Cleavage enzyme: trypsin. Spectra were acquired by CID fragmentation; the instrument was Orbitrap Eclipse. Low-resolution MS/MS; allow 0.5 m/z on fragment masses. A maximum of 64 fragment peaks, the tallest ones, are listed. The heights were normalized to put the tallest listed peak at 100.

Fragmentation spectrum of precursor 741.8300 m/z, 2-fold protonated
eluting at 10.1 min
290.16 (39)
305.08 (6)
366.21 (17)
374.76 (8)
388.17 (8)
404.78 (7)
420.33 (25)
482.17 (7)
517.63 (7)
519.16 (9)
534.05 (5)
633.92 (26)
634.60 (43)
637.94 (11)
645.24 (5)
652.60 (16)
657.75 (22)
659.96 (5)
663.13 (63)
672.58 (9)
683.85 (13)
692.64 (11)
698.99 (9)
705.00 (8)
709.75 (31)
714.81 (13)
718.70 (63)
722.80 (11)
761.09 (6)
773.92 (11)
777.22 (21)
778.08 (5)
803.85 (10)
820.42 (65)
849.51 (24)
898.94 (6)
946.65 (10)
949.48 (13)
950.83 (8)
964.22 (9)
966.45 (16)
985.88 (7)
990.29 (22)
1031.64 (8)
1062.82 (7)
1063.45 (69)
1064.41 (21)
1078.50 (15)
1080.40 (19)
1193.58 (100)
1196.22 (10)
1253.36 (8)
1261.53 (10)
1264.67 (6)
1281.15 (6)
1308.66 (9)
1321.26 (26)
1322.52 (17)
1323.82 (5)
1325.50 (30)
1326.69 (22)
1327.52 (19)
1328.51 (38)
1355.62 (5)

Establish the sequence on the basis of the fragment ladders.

The precursor sits at m/z 741.8300 with charge 2+, so the neutral mass is 1481.645 Da.

Beginning at water plus a proton (19.018), read the y ions from the C-terminus:
y2 290.16: +271.14 = a gap that fits D + R (order open)
y4 534.05: +243.89 = a gap that fits D + E, or F + P, or L/I + M, or M(+15.99) + P (order open)
y5 663.13: +129.08 = E
y(n) 849.51: +186.38 = a gap that fits W, or A + D, or E + G, or S + V (order open)
y(n) 964.22: +114.71 = D
y(n) 1063.45: +99.23 = V
Last y ion to MH+: 419.20 = D with the terminal +304.21

The b-ion series, read from the N-terminus, with a start of 1.007 (one proton):
b1 420.33: +419.32 = D with the terminal +304.21
b2 519.16: +98.83 = V
b3 634.60: +115.44 = D
b(n) 820.42: +185.82 = a gap that fits W, or A + D, or E + G, or S + V (order open)
b(n) 949.48: +129.06 = E
b(n) 1078.50: +129.02 = E
b(n) 1193.58: +115.08 = D
b(n) 1308.66: +115.08 = tentatively D
The whole peptide (MH+ - H2O) lies 155.98 above the last b ion, matching R

Putting the steps together: (+304.21)-DVD[gap 185.82]EED[gap 115.08]R. This is not a full sequence.

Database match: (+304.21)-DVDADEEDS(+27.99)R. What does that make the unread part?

AD weighs 186.064, for the gap of 185.82.
S(+27.99) weighs 115.027, for the gap of 115.08.
Its calculated mass is 1481.644 Da, and the precursor gives 1481.645.

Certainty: 90%
Annotation:
290.16 y2
388.17 y3-NH3
420.33 b1
519.16 b2
534.05 y4
634.60 b3
645.24 y5-H2O
663.13 y5
820.42 b5
849.51 y7
949.48 b6
964.22 y8
1063.45 y9
1064.41 y9 13C
1078.50 b7
1193.58 b8
1308.66 b9